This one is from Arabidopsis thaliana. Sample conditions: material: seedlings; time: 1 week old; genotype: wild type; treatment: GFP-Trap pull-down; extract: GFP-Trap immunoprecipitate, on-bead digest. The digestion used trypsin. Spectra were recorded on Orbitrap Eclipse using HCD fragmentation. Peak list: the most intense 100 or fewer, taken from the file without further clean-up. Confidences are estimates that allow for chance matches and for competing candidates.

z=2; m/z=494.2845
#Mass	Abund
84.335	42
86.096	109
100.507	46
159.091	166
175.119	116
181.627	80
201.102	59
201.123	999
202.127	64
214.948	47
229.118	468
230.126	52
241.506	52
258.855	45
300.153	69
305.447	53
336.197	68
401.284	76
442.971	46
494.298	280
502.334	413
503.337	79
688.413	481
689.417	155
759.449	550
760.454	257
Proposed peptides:
#1 DLAWTLLR	high
Mods: none; Bond coverage: 5 of 7; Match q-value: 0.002; Observed mass: 986.554 Da; Stretches of unproven order: D1-L2
Marked peaks:
86.096  immonium L/I
159.091  immonium W
175.119  y1
201.123  a2
202.127  a2 iso1
229.118  b2
300.153  b3
336.197  y5-NH3(2+)
401.284  y3
502.334  y4
503.337  y4 iso1
688.413  y5
689.417  y5 iso1
759.449  y6
760.454  y6 iso1